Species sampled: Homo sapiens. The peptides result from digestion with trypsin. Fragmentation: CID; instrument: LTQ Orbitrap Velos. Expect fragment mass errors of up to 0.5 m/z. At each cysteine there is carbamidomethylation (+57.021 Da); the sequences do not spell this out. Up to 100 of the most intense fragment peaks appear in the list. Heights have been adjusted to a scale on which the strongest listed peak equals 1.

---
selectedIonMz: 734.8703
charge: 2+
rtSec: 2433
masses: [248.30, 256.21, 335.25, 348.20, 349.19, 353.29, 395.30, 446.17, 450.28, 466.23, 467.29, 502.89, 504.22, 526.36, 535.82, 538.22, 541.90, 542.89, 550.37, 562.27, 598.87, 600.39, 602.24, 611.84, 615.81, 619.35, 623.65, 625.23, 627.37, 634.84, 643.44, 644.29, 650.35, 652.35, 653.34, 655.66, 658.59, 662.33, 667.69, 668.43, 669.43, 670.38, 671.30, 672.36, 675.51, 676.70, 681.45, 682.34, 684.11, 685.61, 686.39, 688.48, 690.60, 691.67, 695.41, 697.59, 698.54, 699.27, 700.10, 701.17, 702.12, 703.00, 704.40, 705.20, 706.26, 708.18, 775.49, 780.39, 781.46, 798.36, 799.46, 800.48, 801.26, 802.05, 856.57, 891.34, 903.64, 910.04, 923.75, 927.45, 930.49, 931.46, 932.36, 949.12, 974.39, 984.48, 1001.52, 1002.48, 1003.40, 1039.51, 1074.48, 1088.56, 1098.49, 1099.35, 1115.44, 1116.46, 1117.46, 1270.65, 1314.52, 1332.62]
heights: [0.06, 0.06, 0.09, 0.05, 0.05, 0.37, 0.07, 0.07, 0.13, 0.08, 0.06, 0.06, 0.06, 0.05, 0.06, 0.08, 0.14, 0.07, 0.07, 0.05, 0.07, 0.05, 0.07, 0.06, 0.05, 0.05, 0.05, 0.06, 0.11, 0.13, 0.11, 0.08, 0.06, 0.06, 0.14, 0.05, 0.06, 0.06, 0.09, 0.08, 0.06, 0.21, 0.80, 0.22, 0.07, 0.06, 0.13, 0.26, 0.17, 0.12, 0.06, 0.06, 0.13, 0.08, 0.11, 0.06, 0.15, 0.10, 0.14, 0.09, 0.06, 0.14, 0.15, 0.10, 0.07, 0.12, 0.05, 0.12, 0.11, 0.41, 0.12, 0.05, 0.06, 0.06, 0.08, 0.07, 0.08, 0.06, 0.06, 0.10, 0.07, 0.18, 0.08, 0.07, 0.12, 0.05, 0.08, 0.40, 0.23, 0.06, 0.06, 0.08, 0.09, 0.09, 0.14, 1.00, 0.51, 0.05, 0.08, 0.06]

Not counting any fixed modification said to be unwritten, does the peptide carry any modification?
Yes. Mods: a heavy SILAC label on R4 and a heavy SILAC label on K13.

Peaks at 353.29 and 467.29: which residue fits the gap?
Here the gap is 114.00, a match for asparagine (N) with its residue mass of 114.04.

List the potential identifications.
GGNR[Label:13C(6)15N(4)]FEPYANPTK[Label:13C(6)15N(2)]
How sure: almost certain
Next best: none

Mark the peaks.
256.21 y2; 353.29 y3; 467.29 y4; 538.22 y5; 798.36 y7; 927.45 y8; 1074.48 y9; 395.30 b4; 671.30 b6; 931.46 b8; 466.23 b8++; 1002.48 b9; 1116.46 b10; 1314.52 b12; 335.25 y3-H2O; 450.28 y4-NH3; 780.39 y7-H2O; 653.34 b6-H2O; 984.48 b9-H2O; 1098.49 b10-H2O; 672.36 b6 M+1; 799.46 y7 M+1; 932.36 b8 M+1; 1003.40 b9 M+1; 1117.46 b10 M+1

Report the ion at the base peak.
Ion: b10. m/z: 1116.46. Corresponds to the first 10 residues (GGNRFEPYAN), charge 1+.

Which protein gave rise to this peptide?
Heterogeneous nuclear ribonucleoprotein M (HNRNPM, P52272), residues 57 to 69.

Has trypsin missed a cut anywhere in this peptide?
No.

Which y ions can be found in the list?
y2, y3, y4, y5, y7, y8 and y9.